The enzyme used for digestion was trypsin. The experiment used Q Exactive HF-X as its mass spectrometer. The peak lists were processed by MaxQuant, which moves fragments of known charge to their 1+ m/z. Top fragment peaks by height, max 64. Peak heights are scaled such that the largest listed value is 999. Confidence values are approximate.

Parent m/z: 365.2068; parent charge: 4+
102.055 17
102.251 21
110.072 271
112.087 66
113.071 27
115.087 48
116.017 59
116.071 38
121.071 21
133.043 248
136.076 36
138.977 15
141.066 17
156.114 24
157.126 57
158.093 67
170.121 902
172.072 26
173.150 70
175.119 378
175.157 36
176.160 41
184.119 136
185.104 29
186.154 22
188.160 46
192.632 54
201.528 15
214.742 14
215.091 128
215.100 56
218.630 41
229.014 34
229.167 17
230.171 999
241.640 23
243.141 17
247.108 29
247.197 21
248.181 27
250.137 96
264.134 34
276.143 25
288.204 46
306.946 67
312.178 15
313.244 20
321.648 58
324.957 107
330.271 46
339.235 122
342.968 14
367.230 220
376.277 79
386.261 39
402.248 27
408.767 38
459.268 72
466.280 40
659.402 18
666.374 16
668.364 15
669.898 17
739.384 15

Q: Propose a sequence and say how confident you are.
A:
  [TMT6plex]-HC[Carbamidomethyl]DK[TMT6plex]GNLR [0.99]

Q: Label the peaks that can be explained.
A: 110.072 is imm. H | 112.087 is imm. R-NH3 | 133.043 is imm. C(cam) | 158.093 is y1-NH3 | 175.119 is y1 | 184.119 is b1(2+) | 230.171 is tag ion | 264.134 is b2(2+) | 288.204 is y2 | 321.648 is b3(2+) | 339.235 is a1 | 367.230 is b1 | 402.248 is y3 | 408.767 is y5(2+) | 459.268 is y4 | 466.280 is y6(2+)